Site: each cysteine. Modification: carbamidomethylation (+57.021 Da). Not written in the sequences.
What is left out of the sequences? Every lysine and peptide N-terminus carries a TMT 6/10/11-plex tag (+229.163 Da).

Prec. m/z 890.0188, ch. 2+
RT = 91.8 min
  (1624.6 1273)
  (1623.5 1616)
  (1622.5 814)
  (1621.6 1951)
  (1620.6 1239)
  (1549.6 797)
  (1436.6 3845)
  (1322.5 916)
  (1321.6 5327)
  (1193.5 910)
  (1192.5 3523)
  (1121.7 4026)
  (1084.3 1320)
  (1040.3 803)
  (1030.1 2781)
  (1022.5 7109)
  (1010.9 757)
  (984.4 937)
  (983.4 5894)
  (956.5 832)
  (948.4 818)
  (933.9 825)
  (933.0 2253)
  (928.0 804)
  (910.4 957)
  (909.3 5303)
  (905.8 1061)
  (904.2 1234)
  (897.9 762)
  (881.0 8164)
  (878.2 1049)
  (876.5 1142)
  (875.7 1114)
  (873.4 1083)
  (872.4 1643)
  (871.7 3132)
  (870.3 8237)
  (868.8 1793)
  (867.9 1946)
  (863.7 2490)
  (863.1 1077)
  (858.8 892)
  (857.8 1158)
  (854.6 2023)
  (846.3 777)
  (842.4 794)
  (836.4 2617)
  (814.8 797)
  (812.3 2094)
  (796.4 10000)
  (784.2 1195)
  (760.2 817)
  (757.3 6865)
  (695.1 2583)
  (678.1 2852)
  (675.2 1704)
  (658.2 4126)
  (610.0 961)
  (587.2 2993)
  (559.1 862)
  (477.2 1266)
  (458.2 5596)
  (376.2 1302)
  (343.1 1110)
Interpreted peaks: 376.2 = y1 +K | 477.2 = y2 +T | 695.1 = y3 +W(diox) | 796.4 = y4 +T | 909.3 = y5 +I | 1022.5 = y6 +L | 1121.7 = y7 +V | 1192.5 = y8 +A | 1321.6 = y9 +E | 1436.6 = y10 +D | 343.1 = b1 +I | 458.2 = b2 +D | 587.2 = b3 +E | 658.2 = b4 +A | 757.3 = b5 +V | 870.3 = b6 +L | 983.4 = b7 +I | 678.1 = y3-NH3 | 559.1 = a3 | 842.4 = a6 | 881.0 = parent-H2O²⁺ | 910.4 = y5 iso1 | 984.4 = b7 iso1 | 1193.5 = y8 iso1 | 1322.5 = y9 iso1
Peptide candidates:
1) IDEAVLITW(diox)TK: very likely
Formula: C76[13C]8H137N15[15N]2O24
Precursor error: -0.1 ppm
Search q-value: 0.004
Protein: Hexokinase-1 (Hk1, P17710)
Location: 219-229
Protein's organism: Mus musculus

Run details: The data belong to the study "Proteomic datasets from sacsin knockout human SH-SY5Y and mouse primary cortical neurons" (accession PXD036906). Sample: Mus musculus. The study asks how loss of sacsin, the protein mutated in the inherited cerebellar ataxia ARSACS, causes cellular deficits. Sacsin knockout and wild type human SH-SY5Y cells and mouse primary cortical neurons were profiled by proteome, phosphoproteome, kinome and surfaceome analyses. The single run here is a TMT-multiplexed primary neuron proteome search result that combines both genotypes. The digesting enzyme was trypsin. The fragments were produced by CID. Fragment tolerance: 0.5 m/z.